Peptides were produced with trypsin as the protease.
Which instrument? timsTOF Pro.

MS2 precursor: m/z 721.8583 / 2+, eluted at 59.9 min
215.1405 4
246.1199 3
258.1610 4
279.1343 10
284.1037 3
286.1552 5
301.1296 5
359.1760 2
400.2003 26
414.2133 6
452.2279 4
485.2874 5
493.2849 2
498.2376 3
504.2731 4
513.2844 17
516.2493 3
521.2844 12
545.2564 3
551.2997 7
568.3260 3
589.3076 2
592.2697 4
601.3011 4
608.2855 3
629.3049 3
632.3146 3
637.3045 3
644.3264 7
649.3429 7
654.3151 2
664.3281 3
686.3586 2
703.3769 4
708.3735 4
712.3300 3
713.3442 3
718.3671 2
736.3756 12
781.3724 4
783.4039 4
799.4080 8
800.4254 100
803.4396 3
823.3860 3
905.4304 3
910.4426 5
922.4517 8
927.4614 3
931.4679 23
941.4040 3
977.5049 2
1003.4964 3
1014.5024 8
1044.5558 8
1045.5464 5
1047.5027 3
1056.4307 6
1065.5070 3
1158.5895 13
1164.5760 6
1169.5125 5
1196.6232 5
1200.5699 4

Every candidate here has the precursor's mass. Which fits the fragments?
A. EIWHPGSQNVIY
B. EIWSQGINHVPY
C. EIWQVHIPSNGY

The peptide is EIWSQGINHVPY (B).

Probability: 99%
Labelled peaks: 279.1343 y2, 629.3049 y5, 799.4080 y7, 927.4614 y8, 1014.5024 y9, 1200.5699 y10, 516.2493 b4, 1065.5070 b9, 1164.5760 b10, 592.2697 y10-NH3++, 498.2376 b4-H2O, 910.4426 b8-H2O, 1047.5027 b9-H2O, 215.1405 a2, 713.3442 parent-NH3++